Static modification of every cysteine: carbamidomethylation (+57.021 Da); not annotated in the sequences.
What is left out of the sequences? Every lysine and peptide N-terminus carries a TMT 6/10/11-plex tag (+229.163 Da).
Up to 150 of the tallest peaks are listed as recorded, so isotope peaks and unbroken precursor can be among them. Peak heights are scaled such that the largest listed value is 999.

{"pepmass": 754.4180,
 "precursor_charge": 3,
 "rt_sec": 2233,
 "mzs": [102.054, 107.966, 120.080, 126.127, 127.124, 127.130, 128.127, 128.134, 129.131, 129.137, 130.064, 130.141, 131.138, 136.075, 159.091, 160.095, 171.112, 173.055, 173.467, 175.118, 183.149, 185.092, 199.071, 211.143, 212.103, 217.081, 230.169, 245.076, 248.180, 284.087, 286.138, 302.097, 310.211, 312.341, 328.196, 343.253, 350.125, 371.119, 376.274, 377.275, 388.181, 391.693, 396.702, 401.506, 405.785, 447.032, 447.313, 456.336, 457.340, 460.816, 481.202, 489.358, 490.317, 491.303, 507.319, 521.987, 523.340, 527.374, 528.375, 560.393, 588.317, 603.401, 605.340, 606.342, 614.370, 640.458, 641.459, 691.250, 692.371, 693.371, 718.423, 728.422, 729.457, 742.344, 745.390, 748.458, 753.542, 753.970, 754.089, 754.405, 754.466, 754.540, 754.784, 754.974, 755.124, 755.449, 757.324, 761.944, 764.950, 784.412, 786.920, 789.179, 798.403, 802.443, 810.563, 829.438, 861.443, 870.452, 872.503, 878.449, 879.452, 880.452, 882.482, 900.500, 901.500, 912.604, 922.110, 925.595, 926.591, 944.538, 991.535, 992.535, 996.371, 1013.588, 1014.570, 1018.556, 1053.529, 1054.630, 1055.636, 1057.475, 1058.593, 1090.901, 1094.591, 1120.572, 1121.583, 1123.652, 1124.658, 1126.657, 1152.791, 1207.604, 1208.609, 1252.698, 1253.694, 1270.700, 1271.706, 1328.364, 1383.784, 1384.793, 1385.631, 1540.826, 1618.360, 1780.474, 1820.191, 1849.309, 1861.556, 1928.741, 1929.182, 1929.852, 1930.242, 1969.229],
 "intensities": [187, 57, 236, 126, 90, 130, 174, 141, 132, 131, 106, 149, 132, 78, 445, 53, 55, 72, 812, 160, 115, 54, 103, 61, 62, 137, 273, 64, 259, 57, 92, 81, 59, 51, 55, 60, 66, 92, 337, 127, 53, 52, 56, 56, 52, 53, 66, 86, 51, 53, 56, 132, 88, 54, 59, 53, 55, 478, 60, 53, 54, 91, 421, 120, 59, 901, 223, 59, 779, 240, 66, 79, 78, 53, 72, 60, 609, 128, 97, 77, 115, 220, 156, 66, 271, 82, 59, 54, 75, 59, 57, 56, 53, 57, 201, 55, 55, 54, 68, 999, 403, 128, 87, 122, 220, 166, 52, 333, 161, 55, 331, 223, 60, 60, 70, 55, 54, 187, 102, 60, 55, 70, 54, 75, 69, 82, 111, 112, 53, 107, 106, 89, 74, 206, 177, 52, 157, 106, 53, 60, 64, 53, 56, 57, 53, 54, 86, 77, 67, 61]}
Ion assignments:
- y_7, 878.449
- b_4, 640.458
- y_6, 692.371
- b_3, 527.374
- W immonium, 159.091
- y_5, 605.340
- y_7 M+1, 879.452
- b_7, 925.595
- y_8, 991.535
- whole tag, 230.169
- y_6 M+1, 693.371
- b_4 M+1, 641.459
- y_8 M+1, 992.535
- b_10, 1270.700
- b_6, 810.563
- E immonium, 102.054
- b_8, 1054.630
- b_10 M+1, 1271.706
- tag reporter, 128.127
- b_7 M+1, 926.591
- y_1, 175.118
- b_11, 1383.784
- tag reporter, 130.141
- tag reporter, 128.134
- int(ES), 217.081
- tag reporter, 131.138
- tag reporter, 129.131
- tag reporter, 129.137
- tag reporter, 127.130
- y_7 M+2, 880.452
- tag reporter, 126.127
- y_5 M+1, 606.342
- b_9-H2O M+1, 1124.658
- y_10, 1207.604
- b_11 M+1, 1384.793
- y_10 M+1, 1208.609
- int(ES-H2O), 199.071
- b_8 M+1, 1055.636
- int(IGD), 286.138
- tag reporter, 127.124
- b_10-H2O, 1252.698
- b_2, 456.336
- b_9-H2O, 1123.652
- int(GDE), 302.097
- Y immonium, 136.075
- y_9, 1120.572
- b_10-H2O M+1, 1253.694
- int(GD), 173.055
- y_9 M+1, 1121.583
- int(DE), 245.076
- b_3 M+1, 528.375
- b_1, 343.253
- int(GDE-H2O), 284.087
- y_3-NH3, 328.196
- int(IG), 171.112
- int(SP), 185.092
- y_5-NH3, 588.317
- W immonium M+1, 160.095
- b_2 M+1, 457.340
Top hit: LLALIGDESELWSPYGLR
Match confidence: 99%
Mods: only the fixed ones
Molecular formula: C102[13C]4H166N23[15N]O30
Theoretical neutral mass: 2260.2306 Da
Precursor error: +0.7 ppm
Bonds covered: 13 of 17
Source protein: Mannosyl-oligosaccharide glucosidase (CTHT_0061620, G0SFD1)
Position in protein: 693-710
Species: Chaetomium thermophilum
Observed mass: 2260.232 Da
Residues the ladder does not order: I5-G6, P14-L17

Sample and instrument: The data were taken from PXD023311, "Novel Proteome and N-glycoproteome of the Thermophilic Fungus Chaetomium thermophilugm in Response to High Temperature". Biological source: Thermochaetoides thermophila. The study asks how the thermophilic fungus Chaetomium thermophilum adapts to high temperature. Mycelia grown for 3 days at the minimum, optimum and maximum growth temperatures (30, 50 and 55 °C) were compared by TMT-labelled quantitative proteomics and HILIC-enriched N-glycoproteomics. The sample: strain: CGMCC 3.17990; material: mycelium; medium: CCM medium; time: 3 days growth; temperature: 30, 50 and 55 °C mixed in one TMT set; fraction: 13. The proteins were cleaved with trypsin. MS2 spectra: HCD, acquired on Q Exactive Plus.